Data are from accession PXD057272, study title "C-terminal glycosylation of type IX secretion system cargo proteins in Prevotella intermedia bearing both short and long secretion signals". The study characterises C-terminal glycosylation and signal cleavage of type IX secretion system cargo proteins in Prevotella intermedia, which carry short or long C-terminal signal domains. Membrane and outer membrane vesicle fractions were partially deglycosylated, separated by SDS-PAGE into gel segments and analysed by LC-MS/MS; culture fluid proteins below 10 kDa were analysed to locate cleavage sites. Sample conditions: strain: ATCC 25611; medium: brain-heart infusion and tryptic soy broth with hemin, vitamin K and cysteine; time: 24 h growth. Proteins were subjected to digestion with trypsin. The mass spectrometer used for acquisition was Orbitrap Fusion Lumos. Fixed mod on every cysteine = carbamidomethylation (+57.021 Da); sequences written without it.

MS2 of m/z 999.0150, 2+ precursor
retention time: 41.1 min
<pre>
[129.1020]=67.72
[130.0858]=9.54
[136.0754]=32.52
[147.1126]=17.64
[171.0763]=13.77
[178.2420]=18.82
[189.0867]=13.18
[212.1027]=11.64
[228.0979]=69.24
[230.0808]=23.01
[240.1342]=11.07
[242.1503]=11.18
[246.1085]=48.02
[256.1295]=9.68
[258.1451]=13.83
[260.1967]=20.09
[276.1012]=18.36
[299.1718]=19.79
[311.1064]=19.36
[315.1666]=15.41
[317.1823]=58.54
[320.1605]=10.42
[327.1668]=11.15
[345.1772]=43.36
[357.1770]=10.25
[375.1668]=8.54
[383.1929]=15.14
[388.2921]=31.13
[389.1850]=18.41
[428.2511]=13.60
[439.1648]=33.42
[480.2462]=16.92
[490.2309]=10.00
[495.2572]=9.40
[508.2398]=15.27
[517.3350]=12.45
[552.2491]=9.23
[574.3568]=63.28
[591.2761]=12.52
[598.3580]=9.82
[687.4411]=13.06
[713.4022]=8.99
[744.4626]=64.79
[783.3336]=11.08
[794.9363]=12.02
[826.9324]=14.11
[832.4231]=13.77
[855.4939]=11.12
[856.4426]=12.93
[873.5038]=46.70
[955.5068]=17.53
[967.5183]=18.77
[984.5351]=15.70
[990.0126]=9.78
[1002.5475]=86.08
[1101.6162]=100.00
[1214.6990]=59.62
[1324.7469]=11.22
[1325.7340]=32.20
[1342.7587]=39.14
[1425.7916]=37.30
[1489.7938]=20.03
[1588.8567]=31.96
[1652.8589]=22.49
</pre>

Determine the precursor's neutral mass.
In daltons, 1996.015, from (m/z − 1.00728) × 2.

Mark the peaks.
129.1020 → y1-H2O
130.0858 → y1-NH3
136.0754 → Y immonium
147.1126 → y1
171.0763 → b2-H2O
189.0867 → b2
228.0979 → b3-H2O
240.1342 → int(EK-H2O)
242.1503 → int(QL)
246.1085 → b3
258.1451 → int(EK)
260.1967 → y2
276.1012 → int(M(ox)Q)
311.1064 → int(YM(ox))
315.1666 → int(GEK)
317.1823 → a4
320.1605 → int(GVY)
327.1668 → b4-H2O
345.1772 → b4
357.1770 → int(EGIG)
388.2921 → y3
389.1850 → int(M(ox)QL)
428.2511 → int(IGEK)
439.1648 → int(YM(ox)Q)
480.2462 → a5
490.2309 → b5-H2O
508.2398 → b5
517.3350 → y4
552.2491 → int(YM(ox)QL)
574.3568 → y5
591.2761 → b6-CH4SO
687.4411 → y6
744.4626 → y7
783.3336 → b7
794.9363 → y14-CH4SO++
826.9324 → y14++
832.4231 → b8-CH4SO
855.4939 → y8-H2O
873.5038 → y8
955.5068 → y17++
984.5351 → y9-H2O
990.0126 → p-H2O++
1002.5475 → y9
1101.6162 → y10
1214.6990 → y11
1324.7469 → y12-H2O
1325.7340 → y12-NH3
1342.7587 → y12
1425.7916 → y13-CH4SO
1489.7938 → y13
1588.8567 → y14-CH4SO
1652.8589 → y14

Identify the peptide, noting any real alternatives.
STGVYM(ox)QLVEEGIGEKLK
Est. probability: 0.99

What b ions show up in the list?
b2, b3, b4, b5 and b7.

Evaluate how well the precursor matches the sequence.
Expected m/z 999.0166; deviation -1.6 ppm.